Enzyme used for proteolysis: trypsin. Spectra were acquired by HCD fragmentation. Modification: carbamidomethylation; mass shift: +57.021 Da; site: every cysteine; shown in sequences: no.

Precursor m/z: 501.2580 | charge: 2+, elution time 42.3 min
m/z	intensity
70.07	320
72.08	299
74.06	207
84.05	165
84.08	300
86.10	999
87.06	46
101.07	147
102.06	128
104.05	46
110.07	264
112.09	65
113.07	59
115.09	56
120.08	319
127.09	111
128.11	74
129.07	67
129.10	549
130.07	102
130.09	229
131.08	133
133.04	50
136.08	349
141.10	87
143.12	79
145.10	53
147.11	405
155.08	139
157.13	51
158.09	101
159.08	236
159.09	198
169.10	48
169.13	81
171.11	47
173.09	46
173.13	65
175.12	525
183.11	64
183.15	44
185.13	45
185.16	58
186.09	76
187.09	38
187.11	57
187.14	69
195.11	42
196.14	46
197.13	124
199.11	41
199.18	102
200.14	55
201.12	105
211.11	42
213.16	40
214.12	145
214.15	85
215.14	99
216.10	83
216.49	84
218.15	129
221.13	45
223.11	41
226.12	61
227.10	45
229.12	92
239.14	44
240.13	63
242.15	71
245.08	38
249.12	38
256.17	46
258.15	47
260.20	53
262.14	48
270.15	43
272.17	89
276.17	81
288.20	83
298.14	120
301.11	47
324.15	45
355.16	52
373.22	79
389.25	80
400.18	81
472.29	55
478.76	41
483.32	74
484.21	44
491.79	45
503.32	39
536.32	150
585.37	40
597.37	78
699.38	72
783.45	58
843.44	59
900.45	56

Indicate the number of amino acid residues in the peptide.
Its length is 9 residues.

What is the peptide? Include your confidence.
TGGSYFITR, high

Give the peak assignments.
a1: 74.06
imm. L/I: 86.10
imm. R-NH3: 112.09
imm. F: 120.08
a2: 131.08
imm. Y: 136.08
y1-NH3: 158.09
b2: 159.08
y1: 175.12
b3: 216.10
y2: 276.17
y3: 389.25
y4: 536.32
y5: 699.38
y7: 843.44
y8: 900.45

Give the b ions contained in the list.
b2 and b3.

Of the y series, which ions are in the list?
y1, y2, y3, y4, y5, y7 and y8.

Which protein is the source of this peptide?
Caspase-4 (Casp4, P70343), residues 313 to 321.